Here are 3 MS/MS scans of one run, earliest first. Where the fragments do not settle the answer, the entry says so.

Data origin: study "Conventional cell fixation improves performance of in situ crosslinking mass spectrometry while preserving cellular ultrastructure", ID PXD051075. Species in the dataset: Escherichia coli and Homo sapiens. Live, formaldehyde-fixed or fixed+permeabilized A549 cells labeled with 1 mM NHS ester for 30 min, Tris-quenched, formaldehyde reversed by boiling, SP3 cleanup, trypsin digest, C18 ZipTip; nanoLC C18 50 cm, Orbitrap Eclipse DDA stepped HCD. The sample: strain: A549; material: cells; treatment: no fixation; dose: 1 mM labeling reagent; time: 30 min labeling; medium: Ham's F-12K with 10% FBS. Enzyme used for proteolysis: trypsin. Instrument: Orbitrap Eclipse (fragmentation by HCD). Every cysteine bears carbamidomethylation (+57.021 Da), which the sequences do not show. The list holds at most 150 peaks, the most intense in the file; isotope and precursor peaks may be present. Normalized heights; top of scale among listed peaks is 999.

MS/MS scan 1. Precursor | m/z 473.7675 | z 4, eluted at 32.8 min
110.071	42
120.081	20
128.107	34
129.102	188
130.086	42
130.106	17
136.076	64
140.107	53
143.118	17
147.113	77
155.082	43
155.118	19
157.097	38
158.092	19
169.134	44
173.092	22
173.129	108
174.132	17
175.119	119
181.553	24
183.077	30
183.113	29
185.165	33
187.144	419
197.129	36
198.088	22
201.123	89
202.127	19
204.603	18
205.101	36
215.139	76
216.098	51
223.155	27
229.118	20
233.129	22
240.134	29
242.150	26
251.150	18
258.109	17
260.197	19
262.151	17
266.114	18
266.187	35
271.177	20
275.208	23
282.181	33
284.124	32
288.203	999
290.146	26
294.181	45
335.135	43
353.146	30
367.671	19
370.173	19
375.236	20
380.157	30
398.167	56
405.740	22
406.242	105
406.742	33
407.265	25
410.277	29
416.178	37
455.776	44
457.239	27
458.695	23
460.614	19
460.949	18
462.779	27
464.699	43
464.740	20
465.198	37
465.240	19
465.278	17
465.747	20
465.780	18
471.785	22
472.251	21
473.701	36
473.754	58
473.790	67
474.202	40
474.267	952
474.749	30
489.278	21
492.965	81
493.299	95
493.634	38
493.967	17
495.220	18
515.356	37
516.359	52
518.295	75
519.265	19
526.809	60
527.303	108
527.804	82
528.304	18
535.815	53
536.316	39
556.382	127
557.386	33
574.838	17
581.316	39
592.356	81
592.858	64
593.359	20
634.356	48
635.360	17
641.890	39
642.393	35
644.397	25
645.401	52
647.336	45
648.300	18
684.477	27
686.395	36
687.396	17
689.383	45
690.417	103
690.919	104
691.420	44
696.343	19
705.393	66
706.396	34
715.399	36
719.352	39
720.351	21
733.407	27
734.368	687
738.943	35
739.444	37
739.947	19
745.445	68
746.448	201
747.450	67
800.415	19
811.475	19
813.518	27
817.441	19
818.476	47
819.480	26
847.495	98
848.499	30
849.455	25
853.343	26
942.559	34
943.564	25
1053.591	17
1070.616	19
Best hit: EATNPPVIQEEKPK(prop)KK (moderate); EATNPPVIQEEKPKK(prop)K (very low)
Fragment annotation for the leading candidate:
147.113: y1
275.208: y2
556.382: y4
684.477: y5
813.518: y6
407.265: y6^2
942.559: y7
471.785: y7^2
1070.616: y8
535.815: y8^2
592.356: y9^2
641.890: y10^2
690.417: y11^2
460.614: y11^3
738.943: y12^2
492.965: y12^3
416.178: b4
129.102: y1-H2O
130.086: y1-NH3
462.779: y7-H2O^2
1053.591: y8-NH3
526.809: y8-H2O^2
527.303: y8-NH3^2
183.077: b2-H2O
284.124: b3-H2O
398.167: b4-H2O
495.220: b5-H2O
173.092: a2
130.106: y1-H2O isotope
460.949: y11^3 isotope
493.299: y12^3 isotope
493.634: y12^3 2nd isotope
493.967: y12^3 3rd isotope
527.804: y8-NH3^2 isotope
528.304: y8-NH3^2 2nd isotope
536.316: y8^2 isotope
557.386: y4 isotope
592.858: y9^2 isotope
593.359: y9^2 2nd isotope
642.393: y10^2 isotope
690.919: y11^2 isotope
691.420: y11^2 2nd isotope
739.444: y12^2 isotope
739.947: y12^2 2nd isotope
943.564: y7 isotope

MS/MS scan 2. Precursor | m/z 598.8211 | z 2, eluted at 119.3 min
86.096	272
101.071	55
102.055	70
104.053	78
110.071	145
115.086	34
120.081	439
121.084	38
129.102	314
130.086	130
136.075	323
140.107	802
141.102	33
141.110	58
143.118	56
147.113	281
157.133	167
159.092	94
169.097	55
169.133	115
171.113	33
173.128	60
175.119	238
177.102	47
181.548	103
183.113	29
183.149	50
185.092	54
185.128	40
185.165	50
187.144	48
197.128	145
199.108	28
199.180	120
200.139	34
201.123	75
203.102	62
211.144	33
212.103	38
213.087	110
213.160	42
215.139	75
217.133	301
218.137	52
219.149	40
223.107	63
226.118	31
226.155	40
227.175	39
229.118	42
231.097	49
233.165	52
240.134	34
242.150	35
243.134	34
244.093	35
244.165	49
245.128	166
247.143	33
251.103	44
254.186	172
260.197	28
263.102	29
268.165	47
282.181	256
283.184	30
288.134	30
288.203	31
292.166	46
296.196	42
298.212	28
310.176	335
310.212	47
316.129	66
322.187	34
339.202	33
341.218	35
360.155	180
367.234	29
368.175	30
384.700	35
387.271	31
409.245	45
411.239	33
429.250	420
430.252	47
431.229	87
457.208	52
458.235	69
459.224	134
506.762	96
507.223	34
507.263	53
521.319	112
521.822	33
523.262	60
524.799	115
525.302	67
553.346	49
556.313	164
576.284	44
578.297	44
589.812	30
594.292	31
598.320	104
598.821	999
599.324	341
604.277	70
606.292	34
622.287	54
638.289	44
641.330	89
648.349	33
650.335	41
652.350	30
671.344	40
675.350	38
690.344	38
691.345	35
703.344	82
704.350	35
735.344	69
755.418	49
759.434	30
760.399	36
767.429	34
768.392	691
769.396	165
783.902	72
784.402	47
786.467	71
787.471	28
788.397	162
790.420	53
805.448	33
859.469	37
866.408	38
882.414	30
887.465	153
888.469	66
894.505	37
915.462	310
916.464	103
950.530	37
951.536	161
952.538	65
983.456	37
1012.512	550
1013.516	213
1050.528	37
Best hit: (prop)-KPFPDFVYK (moderate); K(prop)PFPDFVYK (very low)
Fragment annotation for the leading candidate:
147.113: y1
310.176: y2
409.245: y3
556.313: y4
671.344: y5
768.392: y6
384.700: y6^2
915.462: y7
458.235: y7^2
1012.512: y8
506.762: y8^2
185.128: b1
282.181: b2
429.250: b3
641.330: b5
788.397: b6
887.465: b7
1050.528: b8
129.102: y1-H2O
130.086: y1-NH3
292.166: y2-H2O
411.239: b3-H2O
157.133: a1
254.186: a2
760.399: a6
859.469: a7
589.812: precursor-H2O^2
598.821: precursor^2
185.092: int(PD-CO)
213.087: int(PD)
217.133: int(PF-CO)
219.149: int(FV-CO)
245.128: int(PF)
247.143: int(FV)
263.102: int(DF)
360.155: int(FPD)
457.208: int(PFPD)
459.224: int(PDFV)
507.223: int(FPDF)
604.277: int(PFPDF)
622.287: int(PDFVY)
703.344: int(PFPDFV)
120.081: imm F
136.075: imm Y
121.084: imm F isotope
218.137: int(PF-CO) isotope
283.184: b2 isotope
430.252: b3 isotope
507.263: y8^2 isotope
599.324: precursor^2 isotope
704.350: int(PFPDFV) isotope
769.396: y6 isotope
888.469: b7 isotope
916.464: y7 isotope
1013.516: y8 isotope

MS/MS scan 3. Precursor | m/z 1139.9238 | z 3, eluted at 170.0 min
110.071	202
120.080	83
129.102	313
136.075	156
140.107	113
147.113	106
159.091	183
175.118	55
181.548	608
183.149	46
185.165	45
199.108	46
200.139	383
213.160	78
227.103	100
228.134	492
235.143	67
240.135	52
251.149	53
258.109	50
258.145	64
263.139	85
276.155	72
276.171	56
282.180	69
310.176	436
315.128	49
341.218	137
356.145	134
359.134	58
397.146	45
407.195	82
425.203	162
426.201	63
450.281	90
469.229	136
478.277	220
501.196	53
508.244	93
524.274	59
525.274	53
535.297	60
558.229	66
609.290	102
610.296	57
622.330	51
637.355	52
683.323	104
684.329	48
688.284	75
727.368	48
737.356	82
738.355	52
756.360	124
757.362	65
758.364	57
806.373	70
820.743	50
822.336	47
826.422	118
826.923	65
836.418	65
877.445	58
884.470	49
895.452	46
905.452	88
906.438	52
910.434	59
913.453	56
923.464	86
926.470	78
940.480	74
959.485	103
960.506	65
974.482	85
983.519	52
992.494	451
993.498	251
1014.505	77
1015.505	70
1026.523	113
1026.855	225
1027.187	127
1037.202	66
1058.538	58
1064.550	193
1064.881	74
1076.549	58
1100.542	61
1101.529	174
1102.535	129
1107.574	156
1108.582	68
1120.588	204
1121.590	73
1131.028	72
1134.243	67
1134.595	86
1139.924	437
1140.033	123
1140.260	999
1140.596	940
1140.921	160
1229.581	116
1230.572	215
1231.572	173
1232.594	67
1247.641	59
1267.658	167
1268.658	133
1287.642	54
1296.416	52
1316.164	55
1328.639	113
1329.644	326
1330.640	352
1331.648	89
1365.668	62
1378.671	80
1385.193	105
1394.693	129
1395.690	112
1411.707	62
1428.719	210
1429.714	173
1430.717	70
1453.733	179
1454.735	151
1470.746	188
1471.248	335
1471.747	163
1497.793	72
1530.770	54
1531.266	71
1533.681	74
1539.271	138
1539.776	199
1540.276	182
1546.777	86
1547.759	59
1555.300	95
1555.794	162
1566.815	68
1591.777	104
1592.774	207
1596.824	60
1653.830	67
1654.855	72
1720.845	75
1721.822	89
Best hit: NIIHGSDSVK(prop)SAEKEISLWFKPEELVDYK (high)
PTMs: propionylation on K10 | Molecular formula: C156H241N37O49
Fragment annotation:
147.113: y1
310.176: y2
425.203: y3
524.274: y4
637.355: y5
992.494: y8
1120.588: y9
1267.658: y10
1453.733: y11
727.368: y11^2
1566.815: y12
1470.746: y25^2
1539.271: y26^2
1026.523: y26^3
228.134: b2
341.218: b3
478.277: b4
535.297: b5
622.330: b6
737.356: b7
923.464: b9
1107.574: b10
1394.693: b13
826.422: b15^2
926.470: b17^2
129.102: y1-H2O
407.195: y3-H2O
974.482: y8-H2O
1530.770: y26-NH3^2
806.373: b8-H2O
905.452: b9-H2O
906.438: b9-NH3
1247.641: b12-H2O
200.139: a2
450.281: a4
1134.243: precursor-NH3^3
1139.924: precursor^3
185.165: int(LV-CO)
199.108: int(PE-CO)
213.160: int(LV)
227.103: int(PE)
240.135: int(EK-H2O)
251.149: int(IH)
258.145: int(EK)
276.171: int(FK)
356.145: int(PEE)
397.146: int(HGSD)
469.229: int(PEEL)
683.323: int(PEELVD)
110.071: imm H
120.080: imm F
136.075: imm Y
159.091: imm W
684.329: int(PEELVD) isotope
738.355: b7 isotope
826.923: b15^2 isotope
993.498: y8 isotope
1026.855: y26^3 isotope
1027.187: y26^3 2nd isotope
1108.582: b10 isotope
1121.590: y9 isotope
1140.260: precursor^3 isotope
1140.596: precursor^3 2nd isotope
1140.921: precursor^3 3rd isotope
1268.658: y10 isotope
1395.690: b13 isotope
1454.735: y11 isotope
1471.248: y25^2 isotope
1471.747: y25^2 2nd isotope
1531.266: y26-NH3^2 isotope
1539.776: y26^2 isotope
1540.276: y26^2 2nd isotope